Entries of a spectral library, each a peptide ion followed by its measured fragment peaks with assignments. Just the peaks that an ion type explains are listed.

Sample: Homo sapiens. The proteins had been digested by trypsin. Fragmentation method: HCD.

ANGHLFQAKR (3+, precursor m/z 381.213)
762.461 | 80.0 = y6
649.378 | 95.8 = y5
623.299 | 7.3 = b6-NH3
535.797 | 87.7 = y9²⁺
527.286 | 44.9 = y9-NH3²⁺
502.314 | 52.2 = y4
485.282 | 20.3 = y4-NH3
478.776 | 100.0 = y8²⁺
476.229 | 8.5 = b5-NH3
450.264 | 69.1 = y7²⁺
422.217 | 7.2 = internal-NGHL
375.538 | 88.6 = precursor-NH3³⁺
374.253 | 78.8 = y3
362.163 | 20.6 = b4-H2O
357.534 | 40.9 = y9³⁺
325.192 | 17.9 = y5²⁺
319.518 | 32.4 = y8³⁺
309.131 | 17.2 = internal-NGH
308.171 | 10.7 = internal-GHL
303.214 | 22.2 = y2
300.512 | 21.2 = y7³⁺
251.151 | 10.5 = internal-HL
223.156 | 9.1 = internal-HL-CO
195.088 | 63.4 = internal-GH
187.629 | 6.7 = y3²⁺
186.088 | 33.6 = b2
175.119 | 46.5 = y1
169.061 | 25.6 = b2-NH3
167.094 | 6.9 = internal-GH-CO
120.081 | 26.7 = imm F
110.072 | 34.3 = imm H
Posterior probability: 99%

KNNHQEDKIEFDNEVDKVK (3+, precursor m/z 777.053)
1222.600 | 9.8 = y10
1093.560 | 10.0 = y9
994.471 | 7.5 = b8
977.446 | 5.0 = b8-NH3
946.474 | 6.4 = y8
871.384 | 2.7 = b14²⁺
866.375 | 16.3 = b7
849.350 | 9.4 = b7-NH3
848.372 | 5.5 = b7-H2O
831.457 | 6.9 = y7
751.344 | 6.7 = b6
622.303 | 2.9 = b5
618.803 | 2.6 = b10²⁺
588.371 | 5.5 = y5
554.279 | 2.5 = b9²⁺
547.280 | 2.8 = y9²⁺
545.278 | 5.2 = b9-H2O²⁺
506.188 | 2.8 = internal-EFDN
497.738 | 11.8 = b8²⁺
494.252 | 10.0 = b4
489.303 | 5.1 = y4
477.226 | 4.6 = b4-NH3
458.189 | 2.8 = internal-DNEV
433.691 | 2.5 = b7²⁺
374.277 | 11.9 = y3
359.119 | 5.4 = internal-DNE
343.198 | 4.2 = internal-VDK
252.109 | 2.9 = internal-NH
246.180 | 10.2 = y2
244.129 | 10.8 = internal-DK
244.093 | 6.4 = internal-NE
228.172 | 2.8 = y2-H2O
226.118 | 20.3 = b2-NH3
147.113 | 18.6 = y1
130.087 | 15.5 = y1-NH3
129.103 | 100.0 = y1-H2O
120.081 | 8.8 = imm F
110.072 | 17.3 = imm H
102.055 | 2.9 = imm E
Posterior probability: 99%

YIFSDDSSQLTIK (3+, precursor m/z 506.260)
1093.536 | 9.0 = y10
1075.529 | 5.4 = y10-H2O
1006.503 | 6.9 = y9
891.479 | 4.8 = y8
776.451 | 9.6 = y7
689.418 | 28.6 = y6
672.393 | 4.9 = y6-NH3
626.281 | 2.4 = b5
602.387 | 17.9 = y5
585.361 | 17.5 = y5-NH3
584.378 | 5.4 = y5-H2O
511.255 | 2.3 = b4
474.328 | 29.3 = y4
465.161 | 17.8 = internal-FSDD
456.317 | 2.5 = y4-H2O
424.222 | 6.7 = b3
405.125 | 2.4 = internal-SDDS
361.244 | 29.7 = y3
350.134 | 9.2 = internal-FSD
343.198 | 4.4 = internal-QLT
332.123 | 8.0 = internal-FSD-H2O
325.187 | 4.9 = internal-QLT-H2O
318.093 | 9.7 = internal-SDD
277.154 | 38.3 = b2
261.160 | 2.5 = internal-IF
260.197 | 19.2 = y2
249.160 | 93.0 = a2
242.150 | 2.3 = internal-QL
235.107 | 14.2 = internal-FS
233.165 | 4.6 = internal-IF-CO
216.098 | 9.1 = internal-SQ
215.139 | 4.5 = internal-LT
207.113 | 20.5 = internal-FS-CO
203.066 | 5.9 = internal-SD
197.128 | 4.7 = internal-LT-H2O
187.144 | 9.9 = internal-LT-CO
175.071 | 5.3 = internal-SS
157.061 | 4.7 = internal-SS-H2O
147.113 | 33.3 = y1
136.076 | 100.0 = imm Y
130.086 | 15.6 = y1-NH3
129.102 | 10.8 = y1-H2O
120.081 | 88.2 = imm F
101.071 | 7.4 = imm Q
Posterior probability: 90%

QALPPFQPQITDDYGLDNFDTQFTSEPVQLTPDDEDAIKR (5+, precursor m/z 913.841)
1596.816 | 12.0 = y14
1272.651 | 15.7 = y11
1203.086 | 20.2 = y21²⁺
1159.560 | 31.9 = y10
1145.560 | 15.7 = y20²⁺
1120.626 | 7.8 = b10
1095.545 | 12.5 = y19²⁺ iso1
1095.044 | 7.7 = y19²⁺
1086.532 | 8.9 = y19-NH3²⁺
1058.513 | 76.4 = y9
1031.014 | 42.1 = y18²⁺
1007.535 | 8.9 = b9
957.478 | 40.9 = y17²⁺
907.456 | 22.8 = y16²⁺ iso1
906.959 | 16.1 = y16²⁺
863.432 | 8.3 = y15²⁺
846.432 | 10.9 = y7
798.917 | 56.4 = y14²⁺
782.421 | 100.0 = b7
764.407 | 12.1 = b7-H2O
754.427 | 12.5 = a7
731.405 | 11.3 = y6
695.355 | 9.0 = internal-PPFQPQ
692.347 | 8.5 = y12-NH3²⁺
670.308 | 14.5 = internal-PQITDD
654.362 | 22.8 = b6
580.285 | 15.3 = y10²⁺
539.319 | 9.0 = internal-PVQLT
529.761 | 26.0 = y9²⁺
507.294 | 17.8 = b5
487.336 | 9.3 = y4
470.241 | 35.6 = internal-PPFQ
410.238 | 8.7 = b4
342.182 | 17.9 = internal-PPF
339.203 | 10.5 = internal-PQI
332.110 | 7.7 = internal-TDD
325.188 | 20.5 = internal-PVQ
313.187 | 40.6 = b3
296.159 | 8.1 = b3-NH3
230.113 | 7.9 = internal-TQ
226.119 | 33.5 = internal-QP
217.082 | 7.5 = internal-TD
212.103 | 19.9 = internal-TQ-H2O
200.103 | 13.6 = b2
175.119 | 12.4 = y1
136.076 | 17.5 = imm Y
120.081 | 39.7 = imm F
Posterior probability: 99%

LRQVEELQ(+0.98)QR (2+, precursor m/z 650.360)
1125.589 | 15.9 = b9
1097.600 | 3.7 = a9
1030.516 | 42.0 = y8
1013.495 | 10.3 = y8-NH3
1012.502 | 5.0 = y8-H2O
997.531 | 98.6 = b8
902.459 | 22.7 = y7
868.488 | 20.0 = b7
840.494 | 4.3 = a7
803.390 | 24.4 = y6
755.404 | 41.3 = b6
727.407 | 9.8 = a6
674.350 | 21.2 = y5
656.342 | 3.3 = y5-H2O
641.842 | 27.2 = precursor-NH3²⁺
641.352 | 11.7 = precursor-H2O²⁺
626.363 | 19.8 = b5
585.297 | 12.1 = y9-NH3²⁺
545.303 | 23.9 = y4
432.220 | 5.2 = y3
415.191 | 2.5 = y3-NH3
398.250 | 4.1 = b3
381.225 | 14.2 = b3-NH3
303.177 | 100.0 = y2
286.151 | 14.6 = y2-NH3
270.192 | 18.2 = b2
253.166 | 42.8 = b2-NH3
175.119 | 32.4 = y1
158.092 | 4.7 = y1-NH3
112.087 | 4.5 = imm R-NH3
Posterior probability: 90%

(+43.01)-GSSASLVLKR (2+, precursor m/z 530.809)
960.584 | 6.4 = y9
873.551 | 26.2 = y8
786.519 | 48.2 = y7
715.482 | 100.0 = y6
628.450 | 37.4 = y5
528.240 | 5.4 = b6-H2O
515.366 | 48.8 = y4
480.795 | 7.0 = y9²⁺
437.279 | 8.5 = y8²⁺
433.168 | 6.9 = b5
428.273 | 5.3 = y8-H2O²⁺
416.297 | 34.2 = y3
415.157 | 12.9 = b5-H2O
399.271 | 6.3 = y3-NH3
393.763 | 9.7 = y7²⁺
358.245 | 11.6 = y6²⁺
346.135 | 8.4 = b4
328.125 | 19.9 = b4-H2O
303.214 | 14.5 = y2
286.188 | 6.1 = y2-NH3
275.099 | 9.0 = b3
257.088 | 37.5 = b3-H2O
242.186 | 7.5 = internal-LK
201.123 | 7.2 = internal-SL
188.067 | 10.8 = b2
175.119 | 31.4 = y1
170.056 | 9.1 = b2-H2O
160.072 | 5.8 = a2
159.076 | 12.3 = internal-SA
131.081 | 6.3 = internal-SA-CO
Posterior probability: 99%